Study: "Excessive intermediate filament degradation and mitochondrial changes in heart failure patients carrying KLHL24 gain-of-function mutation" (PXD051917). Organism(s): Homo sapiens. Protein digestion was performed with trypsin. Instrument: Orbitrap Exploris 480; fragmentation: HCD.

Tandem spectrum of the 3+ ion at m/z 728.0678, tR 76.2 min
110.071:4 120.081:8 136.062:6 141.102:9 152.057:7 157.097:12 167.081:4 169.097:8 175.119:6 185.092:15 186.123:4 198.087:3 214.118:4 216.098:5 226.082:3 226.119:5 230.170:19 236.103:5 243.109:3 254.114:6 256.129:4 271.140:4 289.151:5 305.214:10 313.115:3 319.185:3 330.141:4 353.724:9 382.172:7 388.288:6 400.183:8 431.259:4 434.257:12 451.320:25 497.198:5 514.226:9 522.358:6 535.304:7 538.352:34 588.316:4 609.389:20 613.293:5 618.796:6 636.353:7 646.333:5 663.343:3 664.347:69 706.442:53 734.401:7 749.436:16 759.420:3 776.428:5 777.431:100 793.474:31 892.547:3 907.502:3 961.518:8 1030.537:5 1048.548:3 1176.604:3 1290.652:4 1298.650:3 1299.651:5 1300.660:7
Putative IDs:
1. (+304.21)-ETELPSSQNVSPASK(+304.21) | 99%
Formula: C81[13C]14H158N20[15N]4O33
Precursor mass error: +1.9 ppm
Backbone bonds with an ion: 13 of 14
Measured neutral mass: 2181.182 Da
Fragment annotation: 141.102 internal PA-CO, 157.097 internal PS-CO, 167.081 internal PS-H2O, 169.097 internal PA, 185.092 internal PS, 186.123 internal NV-CO, 198.087 internal SQ-H2O, 214.118 internal NV, 216.098 internal SQ, 243.109 internal QN, 256.129 internal SPA, 305.214 whole tag, 330.141 internal SQN, 353.724 y(4)(2+), 400.183 internal PSSQ, 434.257 b(1), 451.320 y(1), 514.226 internal PSSQN, 535.304 b(2), 538.352 y(2), 609.389 y(3), 613.293 internal PSSQNV, 636.353 a(3), 646.333 b(3)-H2O, 664.347 b(3), 706.442 y(4), 749.436 a(4), 759.420 b(4)-H2O, 777.431 b(4), 793.474 y(5), 892.547 y(6), 961.518 b(6), 1030.537 b(7)-H2O, 1048.548 b(7), 1176.604 b(8), 1290.652 b(9)